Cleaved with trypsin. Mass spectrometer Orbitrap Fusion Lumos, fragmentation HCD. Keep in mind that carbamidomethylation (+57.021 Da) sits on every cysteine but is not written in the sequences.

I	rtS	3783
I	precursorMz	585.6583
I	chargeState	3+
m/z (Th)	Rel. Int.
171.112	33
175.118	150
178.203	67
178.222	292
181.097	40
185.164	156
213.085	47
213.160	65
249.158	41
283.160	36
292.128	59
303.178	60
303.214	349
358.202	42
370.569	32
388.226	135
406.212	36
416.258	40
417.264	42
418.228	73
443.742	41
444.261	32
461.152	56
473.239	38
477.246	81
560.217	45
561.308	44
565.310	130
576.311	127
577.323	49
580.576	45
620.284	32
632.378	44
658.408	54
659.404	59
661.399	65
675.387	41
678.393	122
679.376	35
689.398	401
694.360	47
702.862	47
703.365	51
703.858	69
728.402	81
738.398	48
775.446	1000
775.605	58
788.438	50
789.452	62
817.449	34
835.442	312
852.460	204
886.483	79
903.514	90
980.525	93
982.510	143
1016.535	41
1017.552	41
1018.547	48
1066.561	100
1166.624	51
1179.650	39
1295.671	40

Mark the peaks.
171.112: AV internal, 175.118: y1, 185.164: VL-CO internal, 213.160: VL internal, 283.160: y4++, 292.128: YQ internal, 303.214: y2, 388.226: y6++, 406.212: b2, 418.228: b6-NH3++, 443.742: y7-NH3++, 473.239: PLFD internal, 477.246: b3, 565.310: y4, 576.311: b4, 661.399: a5, 675.387: y11++, 678.393: y5, 689.398: b5, 775.446: y6, 835.442: b6-NH3, 852.460: b6, 886.483: y7-NH3, 903.514: y7, 980.525: b7, 1066.561: y8, 1179.650: y9

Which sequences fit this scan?
K[GG]YAVLYQPLFDKR
How sure: 0.99

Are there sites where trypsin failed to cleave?
The count is 1, after K12.

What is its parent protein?
Nucleosome assembly protein 1-like 1 (NAP1L1, P55209), residues 105 to 117.